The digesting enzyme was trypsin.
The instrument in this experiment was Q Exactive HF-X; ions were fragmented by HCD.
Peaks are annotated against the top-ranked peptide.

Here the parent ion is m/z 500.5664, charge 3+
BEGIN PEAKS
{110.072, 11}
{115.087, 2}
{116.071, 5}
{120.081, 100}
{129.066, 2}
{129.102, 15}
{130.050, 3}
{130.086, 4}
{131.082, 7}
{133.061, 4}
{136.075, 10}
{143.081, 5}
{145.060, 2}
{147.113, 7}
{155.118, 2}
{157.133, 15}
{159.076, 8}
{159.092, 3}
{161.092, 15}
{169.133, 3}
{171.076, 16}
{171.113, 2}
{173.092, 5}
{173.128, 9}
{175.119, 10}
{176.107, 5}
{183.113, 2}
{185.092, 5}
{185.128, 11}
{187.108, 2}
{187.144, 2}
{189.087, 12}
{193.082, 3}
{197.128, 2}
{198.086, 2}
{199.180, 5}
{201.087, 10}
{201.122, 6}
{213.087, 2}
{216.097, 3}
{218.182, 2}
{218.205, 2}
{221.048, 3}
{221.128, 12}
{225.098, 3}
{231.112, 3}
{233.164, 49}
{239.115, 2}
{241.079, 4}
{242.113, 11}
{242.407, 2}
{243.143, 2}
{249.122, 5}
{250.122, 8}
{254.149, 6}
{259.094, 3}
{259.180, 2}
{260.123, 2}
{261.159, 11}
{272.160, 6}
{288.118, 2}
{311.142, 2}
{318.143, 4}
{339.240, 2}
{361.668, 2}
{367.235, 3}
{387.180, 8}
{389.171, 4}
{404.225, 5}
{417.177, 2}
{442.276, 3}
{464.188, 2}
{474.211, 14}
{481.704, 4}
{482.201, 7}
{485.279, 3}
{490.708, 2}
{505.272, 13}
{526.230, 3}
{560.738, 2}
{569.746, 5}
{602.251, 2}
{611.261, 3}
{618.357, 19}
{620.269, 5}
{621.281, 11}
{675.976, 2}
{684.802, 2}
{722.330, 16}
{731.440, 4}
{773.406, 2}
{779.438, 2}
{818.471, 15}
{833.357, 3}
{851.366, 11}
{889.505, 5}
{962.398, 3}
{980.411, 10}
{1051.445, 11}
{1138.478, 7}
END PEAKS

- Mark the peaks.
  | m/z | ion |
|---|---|
| 147.11 | y1 |
| 250.12 | y2 |
| 387.18 | y3 |
| 474.21 | y4 |
| 621.28 | y5 |
| 311.14 | y5 2+ |
| 722.33 | y6 |
| 361.67 | y6 2+ |
| 851.37 | y7 |
| 980.41 | y8 |
| 490.71 | y8 2+ |
| 1051.45 | y9 |
| 526.23 | y9 2+ |
| 1138.48 | y10 |
| 569.75 | y10 2+ |
| 620.27 | y11 2+ |
| 261.16 | b2 |
| 129.10 | y1-H2O |
| 130.09 | y1-NH3 |
| 833.36 | y7-H2O |
| 417.18 | y7-H2O 2+ |
| 962.40 | y8-H2O |
| 481.70 | y8-H2O 2+ |
| 482.20 | y8-NH3 2+ |
| 560.74 | y10-H2O 2+ |
| 611.26 | y11-H2O 2+ |
| 684.80 | y12-H2O 2+ |
| 233.16 | a2 |
| 131.08 | internal SA-CO |
| 159.08 | internal SA |
| 161.09 | internal TS-CO |
| 171.08 | internal TS-H2O |
| 173.09 | internal AE-CO |
| 189.09 | internal TS |
| 201.09 | internal AE |
| 221.13 | internal FT-CO |
| 225.10 | internal SH |
| 231.11 | internal FT-H2O |
| 242.11 | internal TSA-H2O |
| 249.12 | internal FT |
| 259.09 | internal EE |
| 260.12 | internal TSA |
| 288.12 | internal SAE |
| 110.07 | H immonium |
| 120.08 | F immonium |

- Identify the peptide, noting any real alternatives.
  LFTSAEETFSHCK
Est. probability: 0.99

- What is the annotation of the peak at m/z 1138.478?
  The ion y10 accounts for m/z 1138.478: the last 10 residues (SAEETFSHCK), charge 1+.